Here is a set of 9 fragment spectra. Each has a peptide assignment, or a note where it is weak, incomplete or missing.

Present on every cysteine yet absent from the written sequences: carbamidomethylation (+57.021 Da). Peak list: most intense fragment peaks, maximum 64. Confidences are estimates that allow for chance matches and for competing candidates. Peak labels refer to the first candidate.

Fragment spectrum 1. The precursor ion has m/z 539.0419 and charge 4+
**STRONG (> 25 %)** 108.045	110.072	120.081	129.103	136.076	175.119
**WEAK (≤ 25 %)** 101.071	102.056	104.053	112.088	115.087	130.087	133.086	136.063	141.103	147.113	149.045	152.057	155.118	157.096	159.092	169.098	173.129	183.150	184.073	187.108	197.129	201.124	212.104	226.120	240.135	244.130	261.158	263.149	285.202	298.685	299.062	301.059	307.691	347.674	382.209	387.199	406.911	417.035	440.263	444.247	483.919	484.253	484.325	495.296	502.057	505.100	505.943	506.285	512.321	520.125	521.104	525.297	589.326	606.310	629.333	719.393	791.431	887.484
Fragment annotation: 147.113 is y1+, 606.310 is y5+, 719.393 is y6+, 887.484 is y8+, 444.247 is y8++, 512.321 is b5+, 129.103 is y1-H2O+, 130.087 is y1-NH3+, 244.130 is y2-H2O+, 187.108 is y3-NH3++, 169.098 is b2-NH3+, 382.209 is b4-NH3+, 495.296 is b5-NH3+, 484.325 is a5+, 102.056 is imm E
Sequence: KGVNLPNTDVDLPALSEKDK
Conf.: 0.90
Other possibilities: n/a

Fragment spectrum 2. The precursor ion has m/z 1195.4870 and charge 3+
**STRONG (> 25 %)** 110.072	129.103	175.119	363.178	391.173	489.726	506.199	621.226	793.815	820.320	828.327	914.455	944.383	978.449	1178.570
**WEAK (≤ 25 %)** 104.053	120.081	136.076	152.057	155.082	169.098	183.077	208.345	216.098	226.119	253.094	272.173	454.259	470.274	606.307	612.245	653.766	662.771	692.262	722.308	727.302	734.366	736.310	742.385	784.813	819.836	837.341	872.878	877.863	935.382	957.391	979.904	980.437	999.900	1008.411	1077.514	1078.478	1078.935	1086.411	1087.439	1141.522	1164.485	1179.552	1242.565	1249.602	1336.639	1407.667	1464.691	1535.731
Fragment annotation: 175.119 is y1+, 606.307 is y5+, 734.366 is y6+, 978.449 is y8+, 489.726 is y8++, 1141.522 is y9+, 1242.565 is y10+, 914.455 is y8-CH4SO+, 1077.514 is y9-CH4SO+, 1178.570 is y10-CH4SO+, 1249.602 is y11-CH4SO+, 1336.639 is y12-CH4SO+, 1407.667 is y13-CH4SO+, 1464.691 is y14-CH4SO+, 1535.731 is y15-CH4SO+, 183.077 is b2-H3PO4+, 391.173 is b4-H3PO4+, 506.199 is b5-H3PO4+, 621.226 is b6-H3PO4+, 692.262 is b7-H3PO4+, 820.320 is b8-H3PO4+, 957.391 is b9-H3PO4+, 1086.411 is b10-H3PO4+, 612.245 is b11-H3PO4++, 662.771 is b12-H3PO4++, 736.310 is b13-H3PO4++, 793.815 is b14-H3PO4++, 837.341 is b15-H3PO4++, 944.383 is b17-H3PO4++, 979.904 is b18-H3PO4++, 1008.411 is b19-H3PO4++, 1087.439 is b21-H3PO4++, 216.098 is internal GAS, 253.094 is internal HD, 104.053 is imm M, 110.072 is imm H, 120.081 is imm F, 136.076 is imm Y
Sequence: [+42.0106]-S[+79.9663]AAHDDAQHEHTFDSVDAGASATYPM[+15.9949]QCSALR
Conf.: 0.99
Other possibilities: n/a

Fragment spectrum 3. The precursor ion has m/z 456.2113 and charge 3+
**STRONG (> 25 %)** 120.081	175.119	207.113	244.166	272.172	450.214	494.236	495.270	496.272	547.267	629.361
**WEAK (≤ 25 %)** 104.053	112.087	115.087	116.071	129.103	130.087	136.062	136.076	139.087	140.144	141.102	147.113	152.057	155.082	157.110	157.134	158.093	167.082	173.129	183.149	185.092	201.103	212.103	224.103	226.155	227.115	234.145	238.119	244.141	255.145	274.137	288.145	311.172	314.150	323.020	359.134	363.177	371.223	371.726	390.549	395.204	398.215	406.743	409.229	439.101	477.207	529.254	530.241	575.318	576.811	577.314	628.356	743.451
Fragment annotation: 175.119 is y1+, 450.214 is y4+, 547.267 is y5+, 274.137 is y5++, 157.110 is y1-H2O+, 158.093 is y1-NH3+, 529.254 is y5-H2O+, 530.241 is y5-NH3+, 104.053 is imm M, 112.087 is imm R-NH3
Sequence: GSS[+79.9663]QLGPLPSGMR
Conf.: 0.50
Other possibilities: GS[+79.9663]SQLGPLPSGMR (prob. 0.35)

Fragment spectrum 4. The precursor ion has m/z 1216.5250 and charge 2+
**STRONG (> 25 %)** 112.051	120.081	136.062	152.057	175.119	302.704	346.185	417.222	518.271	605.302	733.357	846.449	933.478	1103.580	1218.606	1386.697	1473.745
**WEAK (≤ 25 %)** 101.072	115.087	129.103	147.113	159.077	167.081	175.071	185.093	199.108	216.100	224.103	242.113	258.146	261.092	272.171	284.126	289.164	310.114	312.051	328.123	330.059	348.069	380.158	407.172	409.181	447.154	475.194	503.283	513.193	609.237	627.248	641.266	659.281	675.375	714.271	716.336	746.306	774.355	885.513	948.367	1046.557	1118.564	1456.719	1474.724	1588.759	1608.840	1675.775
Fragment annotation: 175.119 is y1+, 289.164 is y2+, 346.185 is y3+, 417.222 is y4+, 518.271 is y5+, 605.302 is y6+, 733.357 is y7+, 846.449 is y8+, 933.478 is y9+, 1046.557 is y10+, 1103.580 is y11+, 1218.606 is y12+, 1386.697 is y14+, 1473.745 is y15+, 1588.759 is y16+, 1675.775 is y17+, 716.336 is y7-NH3+, 1456.719 is y15-NH3+, 475.194 is b6-H3PO4+, 659.281 is b8-H3PO4+, 746.306 is b9-H3PO4+, 948.367 is b11-H3PO4+, 167.081 is internal PS-H2O, 175.071 is internal SS, 185.093 is internal PS, 216.100 is internal QS, 224.103 is internal GPS-H2O, 242.113 is internal GPS, 258.146 is internal GLS, 284.126 is internal PAD, 101.072 is imm Q, 120.081 is imm F
Sequence: FSGGS[+79.9663]GPSSDSPADGLSLQSTAGNR
Conf.: 0.45
Other possibilities: FSGGSGPS[+79.9663]SDSPADGLSLQSTAGNR (prob. 0.25); FS[+79.9663]GGSGPSSDSPADGLSLQSTAGNR (prob. 0.25); FSGGSGPSS[+79.9663]DSPADGLSLQSTAGNR (prob. 0.05)

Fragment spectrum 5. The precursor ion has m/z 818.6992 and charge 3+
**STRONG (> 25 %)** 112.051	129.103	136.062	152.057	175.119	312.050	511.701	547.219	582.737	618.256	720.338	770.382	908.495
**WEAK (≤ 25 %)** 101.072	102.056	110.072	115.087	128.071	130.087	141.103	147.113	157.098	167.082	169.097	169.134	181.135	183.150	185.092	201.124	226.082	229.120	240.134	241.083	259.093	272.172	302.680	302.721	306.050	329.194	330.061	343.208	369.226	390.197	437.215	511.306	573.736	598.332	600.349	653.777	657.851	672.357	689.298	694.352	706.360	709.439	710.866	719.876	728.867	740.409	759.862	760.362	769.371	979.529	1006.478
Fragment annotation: 175.119 is y1+, 343.208 is y3+, 1006.478 is y10+, 511.701 is b9++, 547.219 is b10++, 582.737 is b11++, 618.256 is b12++, 653.777 is b13++, 689.298 is b14++, 598.332 is y6-H3PO4+, 740.409 is y8-H3PO4+, 908.495 is y10-H3PO4+, 979.529 is y11-H3PO4+, 226.082 is b2-H2O+, 573.736 is b11-H2O++, 102.056 is a1+, 240.134 is internal AAP, 110.072 is imm H
Sequence: [+42.0106]-SNSHSTNHDAAAAAAPAAASVS[+79.9663]PAR
Conf.: 0.70
Other possibilities: [+42.0106]-SNSHSTNHDAAAAAAPAAAS[+79.9663]VSPAR (prob. 0.30)

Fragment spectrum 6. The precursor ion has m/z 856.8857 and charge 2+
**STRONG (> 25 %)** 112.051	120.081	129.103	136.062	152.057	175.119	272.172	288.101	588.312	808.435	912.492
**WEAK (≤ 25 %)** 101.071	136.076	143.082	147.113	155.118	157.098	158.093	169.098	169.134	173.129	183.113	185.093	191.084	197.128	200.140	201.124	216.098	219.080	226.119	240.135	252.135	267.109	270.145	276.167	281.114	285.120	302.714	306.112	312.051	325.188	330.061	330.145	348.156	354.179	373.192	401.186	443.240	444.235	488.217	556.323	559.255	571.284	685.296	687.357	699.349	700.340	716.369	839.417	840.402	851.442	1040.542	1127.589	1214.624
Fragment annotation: 175.119 is y1+, 276.167 is y2+, 588.312 is y5+, 716.369 is y6+, 912.492 is y8+, 1040.542 is y9+, 1127.589 is y10+, 1214.624 is y11+, 219.080 is b2+, 158.093 is y1-NH3+, 571.284 is y5-NH3+, 699.349 is y6-NH3+, 288.101 is b3-H3PO4+, 401.186 is b4-H3PO4+, 488.217 is b5-H3PO4+, 191.084 is a2+, 325.188 is internal QPV, 101.071 is imm Q
Sequence: SMS[+79.9663]LSSQPVQPSQTR
Conf.: 0.60
Other possibilities: SMSLS[+79.9663]SQPVQPSQTR (prob. 0.35)

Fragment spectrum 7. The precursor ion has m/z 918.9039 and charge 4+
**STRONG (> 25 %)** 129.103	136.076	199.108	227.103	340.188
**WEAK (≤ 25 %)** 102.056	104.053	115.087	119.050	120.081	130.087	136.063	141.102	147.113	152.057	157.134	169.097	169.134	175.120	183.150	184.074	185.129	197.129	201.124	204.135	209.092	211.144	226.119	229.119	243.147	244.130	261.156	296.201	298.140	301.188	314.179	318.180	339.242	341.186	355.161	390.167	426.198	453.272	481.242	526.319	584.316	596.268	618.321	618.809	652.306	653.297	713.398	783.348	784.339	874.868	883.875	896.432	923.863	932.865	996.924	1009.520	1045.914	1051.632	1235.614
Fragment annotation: 147.113 is y1+, 261.156 is y2+, 481.242 is y4+, 652.306 is y6+, 783.348 is y7+, 896.432 is y8+, 1009.520 is y9+, 1235.614 is y11+, 229.119 is b2+, 932.865 is b15++, 1045.914 is b17++, 129.103 is y1-H2O+, 130.087 is y1-NH3+, 243.147 is y2-H2O+, 244.130 is y2-NH3+, 883.875 is b15-H3PO4++, 923.863 is b15-H2O++, 996.924 is b17-H3PO4++, 201.124 is a2+, 298.140 is internal APE, 340.188 is internal PEL, 390.167 is internal PEY, 453.272 is internal PELL, 584.316 is internal PELLM, 102.056 is imm E, 104.053 is imm M, 120.081 is imm F, 136.076 is imm Y
Sequence: LDMKDEDRTNTFCGT[+79.9663]PEYLAPELLMGNGYNK
Conf.: 0.40
Other possibilities: LDMKDEDRTNT[+79.9663]FCGTPEYLAPELLMGNGYNK (prob. 0.30); LDMKDEDRT[+79.9663]NTFCGTPEYLAPELLMGNGYNK (prob. 0.15)

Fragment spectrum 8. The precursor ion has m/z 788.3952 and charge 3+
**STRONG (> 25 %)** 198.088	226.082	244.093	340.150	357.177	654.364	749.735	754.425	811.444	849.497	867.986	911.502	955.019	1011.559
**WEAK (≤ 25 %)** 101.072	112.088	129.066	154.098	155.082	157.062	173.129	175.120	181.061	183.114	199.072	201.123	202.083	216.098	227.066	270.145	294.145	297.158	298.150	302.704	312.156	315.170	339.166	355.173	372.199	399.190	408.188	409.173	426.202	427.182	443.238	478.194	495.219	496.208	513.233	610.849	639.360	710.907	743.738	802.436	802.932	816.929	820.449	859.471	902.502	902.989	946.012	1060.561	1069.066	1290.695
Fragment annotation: 175.120 is y1+, 1060.561 is y20++, 244.093 is b2+, 357.177 is b3+, 372.199 is y4-H3PO4+, 443.238 is y5-H3PO4+, 639.360 is y7-H3PO4+, 849.497 is y9-H3PO4+, 610.849 is y12-H3PO4++, 654.364 is y13-H3PO4++, 710.907 is y14-H3PO4++, 754.425 is y15-H3PO4++, 811.444 is y16-H3PO4++, 867.986 is y17-H3PO4++, 911.502 is y18-H3PO4++, 955.019 is y19-H3PO4++, 1011.559 is y20-H3PO4++, 1069.066 is y21-H3PO4++, 226.082 is b2-H2O+, 227.066 is b2-NH3+, 339.166 is b3-H2O+, 340.150 is b3-NH3+, 426.202 is b4-H2O+, 427.182 is b4-NH3+, 513.233 is b5-H2O+, 902.989 is b17-H2O++, 101.072 is a1+, 216.098 is a2+, 129.066 is internal AG, 173.129 is internal LS-CO, 183.114 is internal LS-H2O, 201.123 is internal LS, 202.083 is internal NS, 112.088 is imm R-NH3
Sequence: QDLSSINSISSQRPLPVAGAS[+79.9663]R
Conf.: 0.99
Other possibilities: n/a

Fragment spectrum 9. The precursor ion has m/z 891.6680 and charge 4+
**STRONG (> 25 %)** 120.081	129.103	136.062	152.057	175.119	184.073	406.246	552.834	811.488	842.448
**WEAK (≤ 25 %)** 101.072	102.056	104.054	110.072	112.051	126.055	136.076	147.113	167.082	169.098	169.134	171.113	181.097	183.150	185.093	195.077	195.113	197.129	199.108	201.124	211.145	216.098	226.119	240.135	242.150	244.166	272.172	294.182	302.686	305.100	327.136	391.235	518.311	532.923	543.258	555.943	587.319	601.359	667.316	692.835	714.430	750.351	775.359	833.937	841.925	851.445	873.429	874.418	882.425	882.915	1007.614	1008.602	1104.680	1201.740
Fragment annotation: 175.119 is y1+, 873.429 is y7+, 692.835 is y12++, 667.316 is b12++, 750.351 is b14-H3PO4++, 102.056 is imm E
Sequence: RAKEDSTTEDSIPS[+79.9663]PPPPPPPPTDTPLTEEER
Conf.: 0.50
Other possibilities: n/a

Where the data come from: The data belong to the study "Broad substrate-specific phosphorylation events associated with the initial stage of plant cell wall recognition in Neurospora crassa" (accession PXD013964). The sample comes from Neurospora crassa. Cleaved with trypsin. MS/MS acquired on Q Exactive.